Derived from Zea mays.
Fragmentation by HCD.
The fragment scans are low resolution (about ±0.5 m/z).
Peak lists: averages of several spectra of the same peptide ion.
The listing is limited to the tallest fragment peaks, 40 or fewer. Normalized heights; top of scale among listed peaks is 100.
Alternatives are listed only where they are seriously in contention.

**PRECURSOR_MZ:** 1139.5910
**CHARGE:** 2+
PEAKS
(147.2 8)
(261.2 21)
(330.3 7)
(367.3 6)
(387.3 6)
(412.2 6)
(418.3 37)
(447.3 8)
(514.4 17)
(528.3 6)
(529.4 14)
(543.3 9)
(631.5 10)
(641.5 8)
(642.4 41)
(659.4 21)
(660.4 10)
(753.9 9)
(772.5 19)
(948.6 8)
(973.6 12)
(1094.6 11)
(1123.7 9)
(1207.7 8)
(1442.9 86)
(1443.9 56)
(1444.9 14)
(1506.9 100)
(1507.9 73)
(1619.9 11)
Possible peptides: {"GVNFIQIPTTLM(ox)AQVDSSVGGK": "high"}
PTMs: oxidation on M12 | Molecular formula: C99H164N26O33S | Share of listed intensity explained: 63% | Backbone bonds with an ion: 8 of 21
Peaks accounted for:
mz,ion
1506.9,y15
1507.9,y15 M+1
642.4,b6-NH3
418.3,b4
261.2,y3
659.4,b6
772.5,b7
514.4,b5-NH3
1619.9,y16
1094.6,y11
631.5,a6
660.4,b6 M+1
753.9,y15++
447.3,y5
147.2,y1
641.5,b6-H2O
1207.7,y12